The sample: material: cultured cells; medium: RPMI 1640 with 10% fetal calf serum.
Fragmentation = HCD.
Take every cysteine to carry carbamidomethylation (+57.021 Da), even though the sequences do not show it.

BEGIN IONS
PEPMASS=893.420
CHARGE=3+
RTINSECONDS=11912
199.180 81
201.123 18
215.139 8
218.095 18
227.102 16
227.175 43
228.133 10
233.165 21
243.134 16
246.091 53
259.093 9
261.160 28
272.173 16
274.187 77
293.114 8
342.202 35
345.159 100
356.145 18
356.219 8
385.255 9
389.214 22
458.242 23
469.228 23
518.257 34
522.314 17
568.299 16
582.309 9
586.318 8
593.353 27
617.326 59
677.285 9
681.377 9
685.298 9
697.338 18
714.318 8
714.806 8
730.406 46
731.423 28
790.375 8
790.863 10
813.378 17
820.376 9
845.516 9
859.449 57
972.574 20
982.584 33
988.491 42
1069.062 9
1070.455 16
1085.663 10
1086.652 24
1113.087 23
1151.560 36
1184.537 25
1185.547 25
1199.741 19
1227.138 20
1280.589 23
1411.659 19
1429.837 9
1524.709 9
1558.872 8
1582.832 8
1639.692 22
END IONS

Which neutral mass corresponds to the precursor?
Multiplying (m/z − 1.00728) by 3 gives a neutral mass of 2677.238 Da.

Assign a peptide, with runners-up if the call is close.
1. NMVLPEELLDDEEYEEIVEDVR [firm]

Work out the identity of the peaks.
ion	m/z
b3	345.16
internal-LL-CO	199.18
y2	274.19
y5	617.33
y7	859.45
b2	246.09
y6	730.41
internal-LL	227.18
y8	988.49
y9	1151.56
internal-LLD	342.20
y4	518.26
internal-LPEE	469.23
y10	1280.59
b4	458.24
y3	389.21
y13	1639.69
a2	218.10
internal-PEELLD	697.34
internal-PEE	356.15
b7	813.38
internal-PE	227.10
internal-EL	243.13
internal-PEELL	582.31
internal-EE	259.09
internal-EY	293.11
internal-ELL	356.22
internal-EL-CO	215.14